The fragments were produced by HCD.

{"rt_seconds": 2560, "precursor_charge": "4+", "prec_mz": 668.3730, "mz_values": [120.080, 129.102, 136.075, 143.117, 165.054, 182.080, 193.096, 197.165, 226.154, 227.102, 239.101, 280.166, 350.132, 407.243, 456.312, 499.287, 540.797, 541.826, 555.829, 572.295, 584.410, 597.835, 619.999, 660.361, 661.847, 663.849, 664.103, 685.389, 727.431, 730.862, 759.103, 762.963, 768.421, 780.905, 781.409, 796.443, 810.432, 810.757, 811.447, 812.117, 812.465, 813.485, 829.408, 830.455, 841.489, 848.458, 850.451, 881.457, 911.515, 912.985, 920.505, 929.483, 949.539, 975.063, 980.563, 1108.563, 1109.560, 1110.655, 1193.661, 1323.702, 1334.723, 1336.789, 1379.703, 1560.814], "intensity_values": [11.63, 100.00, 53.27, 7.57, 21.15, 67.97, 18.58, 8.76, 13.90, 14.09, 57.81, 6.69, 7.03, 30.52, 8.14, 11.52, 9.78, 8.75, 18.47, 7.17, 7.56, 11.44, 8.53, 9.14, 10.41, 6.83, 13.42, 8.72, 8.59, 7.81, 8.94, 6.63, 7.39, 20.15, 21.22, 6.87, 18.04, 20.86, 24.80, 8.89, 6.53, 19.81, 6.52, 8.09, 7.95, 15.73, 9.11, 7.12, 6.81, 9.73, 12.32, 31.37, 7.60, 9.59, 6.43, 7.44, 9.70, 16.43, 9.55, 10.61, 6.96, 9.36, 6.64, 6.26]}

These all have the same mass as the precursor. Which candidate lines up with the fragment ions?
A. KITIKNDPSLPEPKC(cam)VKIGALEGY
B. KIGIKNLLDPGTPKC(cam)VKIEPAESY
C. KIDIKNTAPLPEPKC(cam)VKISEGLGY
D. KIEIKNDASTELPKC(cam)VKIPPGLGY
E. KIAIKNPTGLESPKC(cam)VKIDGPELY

The answer is KITIKNDPSLPEPKC(cam)VKIGALEGY, option A. Matched ions (b and y): 21 for A, 3 for B, 9 for C, 6 for D and 3 for E.

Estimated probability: 0.90
Peaks accounted for:
182.080 → y1
239.101 → y2
850.451 → y8
949.539 → y9
1109.560 → y10
1334.723 → y12
1560.814 → y14
780.905 → y14 2+
929.483 → y17 2+
619.999 → y17 3+
810.432 → y22 3+
456.312 → b4
584.410 → b5
813.485 → b7
407.243 → b7 2+
499.287 → b9 2+
1110.655 → b10
555.829 → b10 2+
975.063 → b17 2+
811.447 → b22 3+
830.455 → b23 3+
350.132 → y3-H2O
920.505 → y17-H2O 2+
796.443 → b7-NH3
660.361 → b12-NH3 2+
664.103 → precursor-NH3 4+
226.154 → int. PK
227.102 → int. PE
136.075 → Y immonium
781.409 → y14 2+ isotope